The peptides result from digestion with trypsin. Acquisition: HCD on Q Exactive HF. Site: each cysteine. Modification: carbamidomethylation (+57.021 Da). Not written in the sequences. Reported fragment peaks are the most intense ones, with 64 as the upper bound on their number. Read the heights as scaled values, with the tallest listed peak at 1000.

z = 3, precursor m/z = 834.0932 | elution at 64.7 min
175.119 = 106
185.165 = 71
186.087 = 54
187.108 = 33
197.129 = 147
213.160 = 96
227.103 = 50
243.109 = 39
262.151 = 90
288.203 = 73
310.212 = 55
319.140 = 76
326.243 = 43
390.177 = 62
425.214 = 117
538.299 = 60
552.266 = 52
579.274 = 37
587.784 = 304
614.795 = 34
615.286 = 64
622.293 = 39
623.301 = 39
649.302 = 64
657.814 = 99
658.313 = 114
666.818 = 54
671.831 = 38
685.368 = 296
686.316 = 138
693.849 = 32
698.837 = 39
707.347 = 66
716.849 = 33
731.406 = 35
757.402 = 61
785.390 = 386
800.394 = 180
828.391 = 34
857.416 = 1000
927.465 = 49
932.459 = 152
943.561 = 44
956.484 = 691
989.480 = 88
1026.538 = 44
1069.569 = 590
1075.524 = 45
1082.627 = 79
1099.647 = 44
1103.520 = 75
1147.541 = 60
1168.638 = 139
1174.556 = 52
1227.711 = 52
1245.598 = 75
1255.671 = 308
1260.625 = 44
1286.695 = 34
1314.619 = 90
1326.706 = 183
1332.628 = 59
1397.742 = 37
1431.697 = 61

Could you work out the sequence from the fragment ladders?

Precursor: m/z 834.0932; charge: 3+; neutral mass: 2499.258 Da.

The y-ion series, read from the C-terminus, with a start of 19.018 (water plus a proton):
y1 175.119: +156.101 = R
y2 262.151: +87.032 = S
y3 425.214: +163.063 = Y
y4 538.299: +113.085 = L/I
y5 685.368: +147.069 = F
y6 800.394: +115.026 = D
y7 857.416: +57.022 = G
y8 956.484: +99.068 = V
y9 1069.569: +113.085 = L/I
y10 1168.638: +99.069 = V
y11 1255.671: +87.033 = S
y12 1326.706: +71.035 = A
y13 1397.742: +71.036 = A
What is left from the last y ion to MH+: 1102.52 = an unresolved gap

b series, read from the N-terminus, starting from a proton (1.007):
b? 615.286: +614.279 = an unresolved gap
b? 686.316: +71.030 = A
b? 785.390: +99.074 = V
b? 932.459: +147.069 = F
b? 989.480: +57.021 = G
b? 1103.520: +114.040 = N
b? 1174.556: +71.036 = A
b? 1245.598: +71.042 = A
b? 1332.628: +87.030 = S
b? 1431.697: +99.069 = V

Reading, N- to C-terminus: (614.279 Da)AVFGNAASVLVGDFLYSR (unresolved stretches are given as masses). Read L as L or I.

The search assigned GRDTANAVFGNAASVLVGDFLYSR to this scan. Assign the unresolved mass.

The gap of 614.279 is GRDTAN, calculated 614.277.
The whole peptide comes to 2499.251 Da, against 2499.258 measured.

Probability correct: 0.99
Fragment annotation:
175.119 y1
185.165 internal-VL-28
186.087 internal-AN
187.108 internal-SV
213.160 internal-VL
243.109 internal-GNA
262.151 y2
319.140 internal-FGN
390.177 internal-FGNA
425.214 y3
538.299 y4
552.266 b11^2+
579.274 b12-17^2+
587.784 b12^2+
614.795 b13-17^2+
615.286 b6
623.301 b13^2+
657.814 b14-18^2+
658.313 b14-18^2+ 13C
666.818 b14^2+
685.368 y5
686.316 b7
707.347 b15-18^2+
785.390 b8
800.394 y6
857.416 y7
932.459 b9
956.484 y8
989.480 b10
1069.569 y9
1075.524 a11
1103.520 b11
1168.638 y10
1174.556 b12
1245.598 b13
1255.671 y11
1314.619 b14-18
1326.706 y12
1332.628 b14
1397.742 y13
1431.697 b15